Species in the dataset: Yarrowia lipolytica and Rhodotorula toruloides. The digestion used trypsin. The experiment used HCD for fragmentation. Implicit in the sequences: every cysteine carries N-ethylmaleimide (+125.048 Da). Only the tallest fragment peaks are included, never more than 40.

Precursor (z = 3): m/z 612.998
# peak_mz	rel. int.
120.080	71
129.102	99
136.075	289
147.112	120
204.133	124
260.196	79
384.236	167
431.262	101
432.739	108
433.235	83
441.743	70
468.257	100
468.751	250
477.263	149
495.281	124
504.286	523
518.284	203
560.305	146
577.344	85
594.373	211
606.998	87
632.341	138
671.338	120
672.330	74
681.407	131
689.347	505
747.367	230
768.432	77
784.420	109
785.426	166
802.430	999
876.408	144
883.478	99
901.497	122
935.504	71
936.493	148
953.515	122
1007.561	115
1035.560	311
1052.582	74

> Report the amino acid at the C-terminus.
Lysine, K.

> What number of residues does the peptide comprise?
17 residues.

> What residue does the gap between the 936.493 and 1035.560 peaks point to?
A difference of 99.067 is observed; it matches valine (V), residue mass 99.068.

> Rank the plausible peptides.
#1 [Gln->pyro-Glu]-QRVPLSSNAVIEENLGK	99%

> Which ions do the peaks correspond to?
129.102 is y1-H2O | 147.112 is y1 | 204.133 is y2 | 431.262 is y4 | 433.235 is b8++ | 468.751 is b9++ | 518.284 is b10++ | 560.305 is y5 | 577.344 is b5 | 606.998 is precursor-H2O+++ | 671.338 is y6-H2O | 672.330 is y6-NH3 | 689.347 is y6 | 784.420 is y7-H2O | 785.426 is y15++ | 802.430 is y7 | 883.478 is y8-H2O | 901.497 is y8 | 936.493 is b9 | 1007.561 is a10 | 1035.560 is b10

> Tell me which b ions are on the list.
b5, b8, b9 and b10.

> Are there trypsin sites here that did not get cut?
Count: 1. Location: after R2.

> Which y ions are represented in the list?
y1, y2, y4, y5, y6, y7, y8 and y15.

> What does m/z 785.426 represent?
m/z 785.426, ion y15++, the last 15 residues (VPLSSNAVIEENLGK), charge 2+.